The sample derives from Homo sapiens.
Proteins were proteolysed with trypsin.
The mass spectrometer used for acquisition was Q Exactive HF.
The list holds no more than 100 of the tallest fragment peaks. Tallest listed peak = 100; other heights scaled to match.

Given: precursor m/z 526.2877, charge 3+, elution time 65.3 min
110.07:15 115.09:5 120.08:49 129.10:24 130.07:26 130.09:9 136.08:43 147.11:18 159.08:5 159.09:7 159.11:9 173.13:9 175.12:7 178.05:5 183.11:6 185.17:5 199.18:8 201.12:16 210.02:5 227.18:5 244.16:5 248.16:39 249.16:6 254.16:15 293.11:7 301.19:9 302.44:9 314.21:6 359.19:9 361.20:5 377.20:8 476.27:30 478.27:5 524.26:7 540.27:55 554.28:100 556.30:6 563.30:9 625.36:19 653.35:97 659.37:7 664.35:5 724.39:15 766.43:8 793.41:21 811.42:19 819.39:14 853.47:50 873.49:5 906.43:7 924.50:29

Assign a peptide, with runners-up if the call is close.
RPWNVASLIYETK
Conf.: very high, 99%

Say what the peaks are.
554.28 = b4, 653.35 = b5, 540.27 = y4, 853.47 = y7, 136.08 = imm(Y), 248.16 = y2, 924.50 = b8, 129.10 = y1-H2O, 793.41 = b7-H2O, 811.42 = b7, 625.36 = a5, 147.11 = y1, 201.12 = int. SL, 254.16 = b2, 724.39 = b6, 173.13 = int. SL-CO, 130.09 = y1-NH3, 359.19 = y3-H2O, 199.18 = int. LI-CO, 377.20 = y3, 766.43 = y6, 293.11 = int. YE, 159.09 = imm(W), 314.21 = int. SLI, 183.11 = int. SL-H2O, 159.08 = int. AS, 227.18 = int. LI

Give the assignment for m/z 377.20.
Identity of m/z 377.20: y3 - the last 3 residues (ETK), charge 1+.

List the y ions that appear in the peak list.
y1, y2, y3, y4, y6 and y7.

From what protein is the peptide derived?
Complement component C9 (C9, P02748), residues 195 to 207.